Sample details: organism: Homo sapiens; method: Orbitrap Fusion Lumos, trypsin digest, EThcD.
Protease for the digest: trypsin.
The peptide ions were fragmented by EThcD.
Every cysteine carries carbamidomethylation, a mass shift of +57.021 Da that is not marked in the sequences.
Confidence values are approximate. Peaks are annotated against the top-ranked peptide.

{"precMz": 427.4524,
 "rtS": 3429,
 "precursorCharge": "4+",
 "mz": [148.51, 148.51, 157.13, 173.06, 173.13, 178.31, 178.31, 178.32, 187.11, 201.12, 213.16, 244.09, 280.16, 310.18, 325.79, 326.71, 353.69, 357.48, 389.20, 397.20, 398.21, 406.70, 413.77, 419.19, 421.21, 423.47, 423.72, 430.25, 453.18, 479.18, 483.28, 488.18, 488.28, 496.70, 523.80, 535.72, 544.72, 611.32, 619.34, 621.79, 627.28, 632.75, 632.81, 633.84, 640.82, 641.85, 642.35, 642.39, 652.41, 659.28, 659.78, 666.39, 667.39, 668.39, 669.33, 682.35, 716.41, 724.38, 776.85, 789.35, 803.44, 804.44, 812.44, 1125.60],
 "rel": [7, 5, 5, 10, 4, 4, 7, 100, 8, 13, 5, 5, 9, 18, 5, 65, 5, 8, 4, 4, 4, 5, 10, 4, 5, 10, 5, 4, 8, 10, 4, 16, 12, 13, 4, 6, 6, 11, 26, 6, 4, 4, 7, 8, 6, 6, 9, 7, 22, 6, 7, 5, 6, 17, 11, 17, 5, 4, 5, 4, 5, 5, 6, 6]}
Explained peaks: {"y5": 619.34, "y5 2+": 310.18, "z6": 716.41, "z7": 803.44, "z10 2+": 621.79, "b8 2+": 488.18, "b8 3+": 325.79, "b9 2+": 544.72, "c7 2+": 453.18, "c8 2+": 496.70, "c11 2+": 659.28, "c13 2+": 789.35, "y13-NH3 2+": 776.85, "z7+H": 804.44, "b8-H2O 2+": 479.18, "b9-H2O 2+": 535.72, "c11 2+ M+1": 659.78}
Potential peptides: {"HSHSYM(ox)ESLPDFIK": 0.45, "HSHSYM(ox)ESLPDFLK": 0.45}
I/L variants: identical fragment masses.
Neutral mass: 1705.780 Da